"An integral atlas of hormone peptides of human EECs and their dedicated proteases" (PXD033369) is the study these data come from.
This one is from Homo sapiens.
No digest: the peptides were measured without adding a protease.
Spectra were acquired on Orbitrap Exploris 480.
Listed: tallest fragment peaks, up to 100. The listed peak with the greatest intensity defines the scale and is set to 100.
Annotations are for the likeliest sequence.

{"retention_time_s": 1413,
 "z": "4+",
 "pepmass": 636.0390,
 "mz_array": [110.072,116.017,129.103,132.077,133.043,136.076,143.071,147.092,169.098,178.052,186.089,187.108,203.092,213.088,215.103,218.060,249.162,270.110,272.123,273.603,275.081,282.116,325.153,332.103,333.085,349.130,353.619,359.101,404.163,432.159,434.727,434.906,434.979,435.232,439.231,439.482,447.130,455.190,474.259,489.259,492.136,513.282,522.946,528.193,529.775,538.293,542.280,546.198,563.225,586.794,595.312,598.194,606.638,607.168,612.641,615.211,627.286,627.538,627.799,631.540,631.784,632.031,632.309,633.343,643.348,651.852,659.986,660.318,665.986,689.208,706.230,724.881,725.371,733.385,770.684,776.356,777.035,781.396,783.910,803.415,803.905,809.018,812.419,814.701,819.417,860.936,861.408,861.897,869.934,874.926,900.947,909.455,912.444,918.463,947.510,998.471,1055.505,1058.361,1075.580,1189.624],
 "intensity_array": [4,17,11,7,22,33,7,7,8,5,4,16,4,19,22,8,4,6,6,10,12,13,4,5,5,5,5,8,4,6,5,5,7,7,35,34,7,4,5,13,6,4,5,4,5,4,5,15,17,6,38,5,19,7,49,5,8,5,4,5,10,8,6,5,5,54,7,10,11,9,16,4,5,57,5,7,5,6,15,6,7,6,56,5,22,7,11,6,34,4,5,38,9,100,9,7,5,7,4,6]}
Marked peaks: y5 (633.343), y7 (819.417), y8 (947.510), y8^2+ (474.259), y9 (1075.580), y9^2+ (538.293), y10 (1189.624), y10^2+ (595.312), y11^2+ (651.852), y11^3+ (434.906), y12^2+ (733.385), y12^3+ (489.259), y13^2+ (783.910), y13^3+ (522.946), y14^2+ (812.419), y15^2+ (869.934), y16^2+ (918.463), y16^3+ (612.641), y17^2+ (998.471), y17^3+ (665.986), y18^2+ (1055.505), y20^3+ (776.356), y21^3+ (814.701), b2 (215.103), b3 (272.123), b4 (432.159), b5 (546.198), b6 (706.230), y9-NH3^2+ (529.775), y10-NH3^2+ (586.794), y11-NH3^2+ (643.348), y12-NH3^2+ (724.881), y14-H2O^2+ (803.415), y14-NH3^2+ (803.905), y15-H2O^2+ (860.936), y15-NH3^2+ (861.408), y16-H2O^2+ (909.455), b5-H2O (528.193), b6-NH3 (689.208), b10-H2O (1058.361), a2 (187.108), a4 (404.163), precursor-H2O^4+ (631.540), precursor-NH3^4+ (631.784), internal PD (213.088), internal GC[+57.0215] (218.060), internal PDG (270.110), internal C[+57.0215]N (275.081), internal GC[+57.0215]N (332.103), internal DGC[+57.0215] (333.085), internal DGC[+57.0215]N (447.130), internal GC[+57.0215]NC[+57.0215] (492.136), imm. C(cam) (133.043), imm. Y (136.076), precursor-NH3^4+ iso1 (632.031)
Ranking:
#1 VDGC[+57.0215]NC[+57.0215]PDGTYLNQKGEC[+57.0215]VRKA (0.99)
PTMs: carbamidomethylation on C4, carbamidomethylation on C6 and carbamidomethylation on C18
Monoisotopic mass: 2540.1206 Da
Error: +2.5 ppm
Matched intensity: 70%
Bond coverage: 16 of 21
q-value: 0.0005
Protein match: Mucin-6 (MUC6, Q6W4X9)
Residues: 698-719
Observed mass: 2540.127 Da
Order not fixed by the main ion series: G16-E17, C18-A22